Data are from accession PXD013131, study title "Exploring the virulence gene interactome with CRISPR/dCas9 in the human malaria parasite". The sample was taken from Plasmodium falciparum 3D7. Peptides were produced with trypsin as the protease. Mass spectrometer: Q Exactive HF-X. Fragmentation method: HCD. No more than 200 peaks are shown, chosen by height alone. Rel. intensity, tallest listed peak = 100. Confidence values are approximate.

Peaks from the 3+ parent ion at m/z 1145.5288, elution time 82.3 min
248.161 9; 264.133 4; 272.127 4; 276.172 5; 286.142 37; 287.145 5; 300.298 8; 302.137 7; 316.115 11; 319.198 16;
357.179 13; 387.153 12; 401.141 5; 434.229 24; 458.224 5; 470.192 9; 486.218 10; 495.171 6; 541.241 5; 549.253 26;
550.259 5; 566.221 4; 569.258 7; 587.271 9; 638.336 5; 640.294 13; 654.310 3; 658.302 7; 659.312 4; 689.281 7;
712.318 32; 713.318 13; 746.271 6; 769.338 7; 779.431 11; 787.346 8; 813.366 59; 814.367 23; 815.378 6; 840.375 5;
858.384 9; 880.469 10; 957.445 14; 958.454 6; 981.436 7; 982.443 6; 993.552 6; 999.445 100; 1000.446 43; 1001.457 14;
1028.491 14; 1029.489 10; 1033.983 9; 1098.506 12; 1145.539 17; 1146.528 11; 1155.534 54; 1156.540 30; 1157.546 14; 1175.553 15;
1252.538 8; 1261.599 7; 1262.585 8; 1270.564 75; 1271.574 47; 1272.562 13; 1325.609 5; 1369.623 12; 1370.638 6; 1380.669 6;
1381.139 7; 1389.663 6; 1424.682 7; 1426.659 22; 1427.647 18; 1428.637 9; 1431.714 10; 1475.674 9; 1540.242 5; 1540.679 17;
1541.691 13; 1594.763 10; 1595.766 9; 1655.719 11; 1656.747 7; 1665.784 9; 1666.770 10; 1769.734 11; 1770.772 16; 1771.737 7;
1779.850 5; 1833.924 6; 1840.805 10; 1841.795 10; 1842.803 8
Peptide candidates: {"AVDAETAEK(ac)AFKQYANDNGVDGVWTYDDATK": "90%"}
PTMs: acetylation on K9
Chemical formula: C150H220N38O55
Monoisotopic mass: 3433.5586 Da
Cleavages seen: 26 of 30
From protein: Immunoglobulin G-binding protein G (spg, P06654)
Location: 316-346
Protein's organism: Streptococcus sp.
Order not fixed by the main ion series: A1-D3, K12-Q13, T30-K31
Explained peaks: 248.161 y(2) +TK, 319.198 y(3) +A, 434.229 y(4) +D, 549.253 y(5) +D, 712.318 y(6) +Y, 813.366 y(7) +T, 999.445 y(8) +W, 1098.506 y(9) +V, 1155.534 y(10) +G, 1270.564 y(11) +D, 1369.623 y(12) +V, 1426.659 y(13) +G, 1540.679 y(14) +N, 1655.719 y(15) +D, 1769.734 y(16) +N, 1840.805 y(17) +A, 1424.682 y(25)²⁺, 286.142 b(3) +AVD, 357.179 b(4) +A, 486.218 b(5) +E, 587.271 b(6) +T, 658.302 b(7) +A, 787.346 b(8) +E, 957.445 b(9) +K(ac), 1028.491 b(10) +A, 1175.553 b(11) +F, 1431.714 b(13) +KQ, 1594.763 b(14) +Y, 1665.784 b(15) +A, 1779.850 b(16) +N, 981.436 y(8)-H2O, 541.241 y(9)-NH3²⁺, 1252.538 y(11)-H2O, 569.258 b(6)-H2O, 640.294 b(7)-H2O, 769.338 b(8)-H2O, 458.224 a(5), 272.127 int GVD, 276.172 int FK, 302.137 int AET, 316.115 int DAE, 401.141 int NDNG, 495.171 int TYDD, 566.221 int WTYD, 287.145 b(3) iso1, 550.259 y(5) iso1, 713.318 y(6) iso1, 814.367 y(7) iso1, 958.454 b(9) iso1, 982.443 y(8)-H2O iso1, 1000.446 y(8) iso1, 1001.457 y(8) iso2, 1029.489 b(10) iso1, 1156.540 y(10) iso1, 1157.546 y(10) iso2, 1271.574 y(11) iso1, 1370.638 y(12) iso1, 1541.691 y(14) iso1, 1595.766 b(14) iso1, 1841.795 y(17) iso1, 1842.803 y(17) iso2